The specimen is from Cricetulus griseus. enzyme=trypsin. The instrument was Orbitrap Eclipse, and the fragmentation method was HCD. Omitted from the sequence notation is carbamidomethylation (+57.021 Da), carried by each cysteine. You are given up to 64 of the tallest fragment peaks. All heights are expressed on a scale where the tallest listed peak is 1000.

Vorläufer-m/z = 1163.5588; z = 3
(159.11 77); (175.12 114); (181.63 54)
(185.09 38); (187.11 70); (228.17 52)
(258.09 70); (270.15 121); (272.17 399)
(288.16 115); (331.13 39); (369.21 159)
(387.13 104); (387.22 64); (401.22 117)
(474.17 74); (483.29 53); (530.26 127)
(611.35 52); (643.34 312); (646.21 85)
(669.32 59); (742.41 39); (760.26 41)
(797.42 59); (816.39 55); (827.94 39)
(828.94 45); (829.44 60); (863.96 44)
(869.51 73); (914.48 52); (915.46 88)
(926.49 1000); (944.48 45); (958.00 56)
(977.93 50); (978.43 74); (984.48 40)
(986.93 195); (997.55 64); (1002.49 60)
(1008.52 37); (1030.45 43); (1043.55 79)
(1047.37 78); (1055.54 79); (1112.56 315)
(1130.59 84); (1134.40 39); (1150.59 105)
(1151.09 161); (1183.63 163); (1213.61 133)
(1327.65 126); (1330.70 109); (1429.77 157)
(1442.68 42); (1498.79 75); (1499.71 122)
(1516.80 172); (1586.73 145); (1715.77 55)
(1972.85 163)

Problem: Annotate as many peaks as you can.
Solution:
159.11	a2
175.12	y1
185.09	int. SP
187.11	b2
228.17	int. VK
258.09	int. PC
270.15	b3-H2O
272.17	y2
288.16	b3
331.13	int. DNT
369.21	b4-H2O
387.13	int. PCE
387.22	b4
401.22	y3
474.17	int. SPCE
530.26	y4
643.34	y5
646.21	int. PCESGD
742.41	y6
829.44	y7
869.51	b9
926.49	y8
977.93	y18-H2O²⁺
978.43	y18-NH3²⁺
986.93	y18²⁺
1030.45	y19²⁺
1055.54	y9
1112.56	y10
1183.63	b13
1213.61	y11
1327.65	y12
1330.70	b14
1429.77	b15
1442.68	y13
1498.79	b16-H2O
1499.71	y14
1516.80	b16
1586.73	y15
1715.77	y16
1972.85	y18

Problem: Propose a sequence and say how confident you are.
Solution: SVTVKPGTVGAGEFVSPCESGDNTGEPSVLEEPR [very high, 99%]

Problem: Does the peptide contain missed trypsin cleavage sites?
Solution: Zero missed sites.

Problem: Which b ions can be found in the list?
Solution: b2, b3, b4, b9, b13, b14, b15 and b16.